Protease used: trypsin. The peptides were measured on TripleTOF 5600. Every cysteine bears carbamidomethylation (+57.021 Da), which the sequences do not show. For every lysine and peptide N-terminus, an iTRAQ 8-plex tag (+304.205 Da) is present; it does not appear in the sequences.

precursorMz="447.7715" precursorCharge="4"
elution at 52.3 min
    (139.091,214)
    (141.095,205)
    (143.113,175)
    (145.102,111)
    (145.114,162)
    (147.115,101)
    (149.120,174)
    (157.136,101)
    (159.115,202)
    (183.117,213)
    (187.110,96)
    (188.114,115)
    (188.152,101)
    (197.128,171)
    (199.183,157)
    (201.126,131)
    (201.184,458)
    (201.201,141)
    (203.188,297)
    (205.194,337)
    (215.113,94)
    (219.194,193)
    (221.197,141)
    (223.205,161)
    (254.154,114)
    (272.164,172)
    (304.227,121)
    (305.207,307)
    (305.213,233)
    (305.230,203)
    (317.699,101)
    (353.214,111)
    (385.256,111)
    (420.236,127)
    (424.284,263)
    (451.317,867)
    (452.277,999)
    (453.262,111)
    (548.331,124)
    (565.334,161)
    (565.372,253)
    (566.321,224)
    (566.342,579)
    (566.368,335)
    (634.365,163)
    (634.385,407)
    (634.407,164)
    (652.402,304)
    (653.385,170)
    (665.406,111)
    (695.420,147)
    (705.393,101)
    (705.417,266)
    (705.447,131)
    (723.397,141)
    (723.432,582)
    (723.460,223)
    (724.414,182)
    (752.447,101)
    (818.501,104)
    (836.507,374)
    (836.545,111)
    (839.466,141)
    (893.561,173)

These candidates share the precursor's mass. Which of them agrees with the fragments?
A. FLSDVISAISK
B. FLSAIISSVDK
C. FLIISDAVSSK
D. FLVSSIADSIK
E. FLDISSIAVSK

B
The b and y ion matches total 4 for A, 11 for B, 3 for C, 3 for D and 3 for E.

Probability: 99%
Peak assignments: 451.32 (y1 +K); 566.34 (y2 +D); 665.41 (y3 +V); 752.45 (y4 +S); 839.47 (y5 +S); 420.24 (y5++); 452.28 (b1 +F); 565.37 (b2 +L); 652.40 (b3 +S); 723.43 (b4 +A); 836.51 (b5 +I); 548.33 (y2-H2O); 634.39 (b3-H2O); 705.42 (b4-H2O); 818.50 (b5-H2O); 424.28 (a1); 305.21 (cleaved tag)